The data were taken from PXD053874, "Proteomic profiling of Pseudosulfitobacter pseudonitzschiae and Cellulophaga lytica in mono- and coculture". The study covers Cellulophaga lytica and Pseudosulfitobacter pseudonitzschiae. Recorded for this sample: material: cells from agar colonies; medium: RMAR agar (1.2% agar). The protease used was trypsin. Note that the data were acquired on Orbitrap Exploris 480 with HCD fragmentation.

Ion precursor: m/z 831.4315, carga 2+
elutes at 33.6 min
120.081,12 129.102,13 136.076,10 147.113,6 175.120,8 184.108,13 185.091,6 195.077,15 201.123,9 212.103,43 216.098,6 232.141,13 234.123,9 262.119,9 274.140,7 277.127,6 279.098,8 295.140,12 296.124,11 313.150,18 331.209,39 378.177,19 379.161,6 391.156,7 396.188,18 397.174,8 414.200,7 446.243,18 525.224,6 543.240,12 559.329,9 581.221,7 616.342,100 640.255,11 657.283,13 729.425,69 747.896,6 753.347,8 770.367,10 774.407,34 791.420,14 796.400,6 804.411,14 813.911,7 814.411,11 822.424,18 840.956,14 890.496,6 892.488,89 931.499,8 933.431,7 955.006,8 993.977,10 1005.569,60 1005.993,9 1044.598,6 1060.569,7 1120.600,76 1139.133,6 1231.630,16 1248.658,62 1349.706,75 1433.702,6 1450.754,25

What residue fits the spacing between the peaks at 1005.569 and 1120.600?
The residue mass of aspartate (D) is 115.027, which matches the gap of 115.031.

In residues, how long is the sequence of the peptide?
A total of 15 residues.

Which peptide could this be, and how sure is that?
NPTTQDLYIGLDVGR
Confidence in the match: 0.99

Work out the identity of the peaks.
y1 at 175.120; y2 at 232.141; y3 at 331.209; y6 at 616.342; y7 at 729.425; y8 at 892.488; y9 at 1005.569; y10 at 1120.600; y11 at 1248.658; y12 at 1349.706; y13 at 1450.754; y14 2+ at 774.407; b2 at 212.103; b3 at 313.150; b4 at 414.200; b6 at 657.283; b7 at 770.367; b8 at 933.431; y11-NH3 at 1231.630; b2-NH3 at 195.077; b3-H2O at 295.140; b3-NH3 at 296.124; b4-H2O at 396.188; b4-NH3 at 397.174; b6-NH3 at 640.255; b7-NH3 at 753.347; a2 at 184.108; parent-H2O 2+ at 822.424; PTTQD internal at 543.240; immonium Y at 136.076